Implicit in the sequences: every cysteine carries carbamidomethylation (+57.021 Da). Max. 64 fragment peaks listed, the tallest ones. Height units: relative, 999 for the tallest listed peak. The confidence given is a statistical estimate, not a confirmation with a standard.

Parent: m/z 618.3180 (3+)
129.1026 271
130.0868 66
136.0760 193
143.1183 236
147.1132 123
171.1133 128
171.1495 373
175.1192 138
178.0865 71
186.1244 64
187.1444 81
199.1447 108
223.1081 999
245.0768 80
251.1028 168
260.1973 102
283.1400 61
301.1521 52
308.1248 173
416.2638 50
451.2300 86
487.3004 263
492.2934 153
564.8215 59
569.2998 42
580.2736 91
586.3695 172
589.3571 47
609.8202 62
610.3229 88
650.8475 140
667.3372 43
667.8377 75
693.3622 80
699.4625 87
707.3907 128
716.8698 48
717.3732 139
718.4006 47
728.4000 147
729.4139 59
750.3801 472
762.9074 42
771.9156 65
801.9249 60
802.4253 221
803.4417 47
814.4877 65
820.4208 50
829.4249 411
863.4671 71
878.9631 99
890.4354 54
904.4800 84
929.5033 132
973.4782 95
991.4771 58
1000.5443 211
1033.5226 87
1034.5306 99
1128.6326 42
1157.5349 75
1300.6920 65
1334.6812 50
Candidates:
  SYGIVDGKEWEESIIK (confidence 99%)
Calculated monoisotopic mass: 1851.9254 Da | Order taken from the database: S1-Y2, G7-K8, E12-S13
Peak labels: 223.1081: a2, 129.1026: y1-H2O, 136.0760: imm(Y), 308.1248: b3, 251.1028: b2, 147.1132: y1, 260.1973: y2, 1034.5306: y8 iso1, 610.3229: y10²⁺ iso1, 1033.5226: y8, 904.4800: y7, 187.1444: y3²⁺, 130.0868: y1-NH3, 609.8202: y10²⁺, 801.9249: y14²⁺, 301.1521: internal DGK, 820.4208: b8, 716.8698: y12²⁺, 718.4006: y6, 589.3571: y5, 667.3372: y11²⁺

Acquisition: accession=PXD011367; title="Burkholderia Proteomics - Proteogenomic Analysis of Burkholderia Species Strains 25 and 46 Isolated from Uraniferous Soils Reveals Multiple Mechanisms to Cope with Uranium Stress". The sample is from Burkholderia sp. H5.7(2011). Sample details: strain: SRS-46; genome: SAMN08567954; material: cells; treatment: untreated (no uranium); dose: 0 µM uranium; time: 1 day; medium: 4 M medium with 0.04% yeast extract. Digest: trypsin. Recorded on Q Exactive.